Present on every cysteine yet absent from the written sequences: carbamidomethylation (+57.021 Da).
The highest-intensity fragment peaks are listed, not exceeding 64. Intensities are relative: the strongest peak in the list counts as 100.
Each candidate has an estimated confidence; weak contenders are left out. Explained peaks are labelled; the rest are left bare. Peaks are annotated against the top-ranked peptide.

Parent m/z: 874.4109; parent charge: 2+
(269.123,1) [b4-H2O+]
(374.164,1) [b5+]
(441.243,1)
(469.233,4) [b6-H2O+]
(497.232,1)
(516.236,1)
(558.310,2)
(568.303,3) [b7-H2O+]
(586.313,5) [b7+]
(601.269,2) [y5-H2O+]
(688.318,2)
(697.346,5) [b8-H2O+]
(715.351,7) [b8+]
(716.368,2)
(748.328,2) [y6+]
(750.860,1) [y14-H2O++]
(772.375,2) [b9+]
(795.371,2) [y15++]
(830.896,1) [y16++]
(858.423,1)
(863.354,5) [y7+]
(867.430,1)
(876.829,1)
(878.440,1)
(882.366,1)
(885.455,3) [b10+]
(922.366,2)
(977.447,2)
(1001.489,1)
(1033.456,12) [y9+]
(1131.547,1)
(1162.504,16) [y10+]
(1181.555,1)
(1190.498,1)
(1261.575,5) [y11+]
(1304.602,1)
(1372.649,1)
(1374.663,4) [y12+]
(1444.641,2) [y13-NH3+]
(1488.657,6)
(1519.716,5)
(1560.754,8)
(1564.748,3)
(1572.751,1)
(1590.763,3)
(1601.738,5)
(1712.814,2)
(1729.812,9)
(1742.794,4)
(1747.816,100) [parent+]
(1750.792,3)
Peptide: SAAGSLVEGLDEEDEVK - 99%
Mods: none
Elemental formula: C72H118N18O32
Backbone bonds with an ion: 9 of 16
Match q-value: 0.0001
Source protein: Roadblock/LAMTOR2 domain-containing protein (PDIGIT_LOCUS1338, A0A9W4XH38)
Position in protein: 89-105
Species: Periconia digitata
Neutral mass: 1746.807 Da
Cleavage: one end was not made by the enzyme
Residues whose order the peaks leave open: A3-S5, E12-K17

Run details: Sample from Periconia digitata. Recorded for this sample: strain: Y3 (CNCM I-4278); material: mycelium. The peptides come from proteins digested with trypsin. Spectra from timsTOF Pro.